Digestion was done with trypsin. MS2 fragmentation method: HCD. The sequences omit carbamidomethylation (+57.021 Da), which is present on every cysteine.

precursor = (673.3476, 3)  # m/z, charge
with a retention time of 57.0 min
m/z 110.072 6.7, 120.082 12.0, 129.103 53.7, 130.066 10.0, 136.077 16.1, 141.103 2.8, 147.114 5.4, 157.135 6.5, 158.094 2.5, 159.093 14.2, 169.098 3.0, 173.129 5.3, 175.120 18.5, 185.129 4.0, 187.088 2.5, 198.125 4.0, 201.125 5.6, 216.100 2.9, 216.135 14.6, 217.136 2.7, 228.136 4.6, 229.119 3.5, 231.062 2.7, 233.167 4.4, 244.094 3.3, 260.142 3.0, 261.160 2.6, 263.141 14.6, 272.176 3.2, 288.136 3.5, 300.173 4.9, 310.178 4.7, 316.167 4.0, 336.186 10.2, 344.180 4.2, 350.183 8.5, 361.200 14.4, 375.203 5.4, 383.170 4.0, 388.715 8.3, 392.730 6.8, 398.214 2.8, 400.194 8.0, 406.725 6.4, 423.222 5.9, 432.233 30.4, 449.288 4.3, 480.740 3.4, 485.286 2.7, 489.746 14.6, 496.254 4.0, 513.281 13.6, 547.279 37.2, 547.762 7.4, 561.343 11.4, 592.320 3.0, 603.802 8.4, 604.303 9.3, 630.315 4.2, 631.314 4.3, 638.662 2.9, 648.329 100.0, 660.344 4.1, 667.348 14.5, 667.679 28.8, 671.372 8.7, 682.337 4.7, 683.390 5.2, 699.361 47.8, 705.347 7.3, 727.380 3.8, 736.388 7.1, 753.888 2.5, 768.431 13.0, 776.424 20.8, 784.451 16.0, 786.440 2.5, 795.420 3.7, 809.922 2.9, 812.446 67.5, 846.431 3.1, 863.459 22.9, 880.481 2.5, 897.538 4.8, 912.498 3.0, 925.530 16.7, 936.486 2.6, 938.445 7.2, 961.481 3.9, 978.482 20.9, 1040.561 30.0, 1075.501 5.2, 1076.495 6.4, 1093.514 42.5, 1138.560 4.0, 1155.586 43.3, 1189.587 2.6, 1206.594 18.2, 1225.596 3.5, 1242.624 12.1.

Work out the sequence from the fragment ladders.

Since the precursor at m/z 673.3476 has charge 3+, its neutral mass is 2017.021 Da.

Starting from water plus a proton (19.018), the y series reads from the C-terminus:
y1 175.120: +156.102 = R
y2 361.200: +186.080 = W
y3 547.279: +186.079 = W
y4 648.329: +101.050 = T
y5 776.424: +128.095 = K
y6 863.459: +87.035 = S
y7 978.482: +115.023 = D
y8 1093.514: +115.032 = D
y9 1206.594: +113.080 = L/I
MH+ exceeds the last y ion by 811.43, corresponding to an open gap

b ions read from the N-terminal end; the starting point is a proton (1.007):
b2 244.094: +243.087 = maybe D + Q, or E + N, or G + W; order not shown
b3 400.194: +156.100 = R
b4 513.281: +113.087 = L/I
b5 699.361: +186.080 = W
b6 812.446: +113.085 = L/I
b7 925.530: +113.084 = L/I
b8 1040.561: +115.031 = D
b9 1155.586: +115.025 = D
b10 1242.624: +87.038 = S

These singly charged ions give only part of the sequence: <gap 243.087>RLWLLDDSKTWWR. Read L as L or I.

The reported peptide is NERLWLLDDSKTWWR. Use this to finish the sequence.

Gap 243.087 -> NE (243.086)
The peptide's calculated mass is 2017.017 Da.

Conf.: very high
Ions assigned: 175.120 -> y1, 361.200 -> y2, 547.279 -> y3, 648.329 -> y4, 776.424 -> y5, 388.715 -> y5 2+, 863.459 -> y6, 432.233 -> y6 2+, 978.482 -> y7, 489.746 -> y7 2+, 1093.514 -> y8, 1206.594 -> y9, 603.802 -> y9 2+, 660.344 -> y10 2+, 809.922 -> y12 2+, 592.320 -> y13 3+, 244.094 -> b2, 400.194 -> b3, 513.281 -> b4, 699.361 -> b5, 350.183 -> b5 2+, 812.446 -> b6, 406.725 -> b6 2+, 925.530 -> b7, 1040.561 -> b8, 1155.586 -> b9, 1242.624 -> b10, 736.388 -> b12 2+, 158.094 -> y1-NH3, 630.315 -> y4-H2O, 846.431 -> y6-NH3, 423.222 -> y6-H2O 2+, 480.740 -> y7-H2O 2+, 1075.501 -> y8-H2O, 1076.495 -> y8-NH3, 383.170 -> b3-NH3, 496.254 -> b4-NH3, 682.337 -> b5-NH3, 795.420 -> b6-NH3, 398.214 -> b6-NH3 2+, 1138.560 -> b9-NH3, 1225.596 -> b10-NH3, 727.380 -> b12-H2O 2+, 216.100 -> a2, 485.286 -> a4, 784.451 -> a6, 897.538 -> a7, 667.348 -> precursor-H2O 3+, 667.679 -> precursor-NH3 3+, 198.125 -> int SK-H2O, 201.125 -> int LD-CO, 216.135 -> int SK, 229.119 -> int LD, 231.062 -> int DD, 260.142 -> int TW-CO, 272.176 -> int LW-CO, 288.136 -> int TW, 300.173 -> int LW, 159.093 -> W immonium, 217.136 -> int SK isotope, 604.303 -> y9 2+ isotope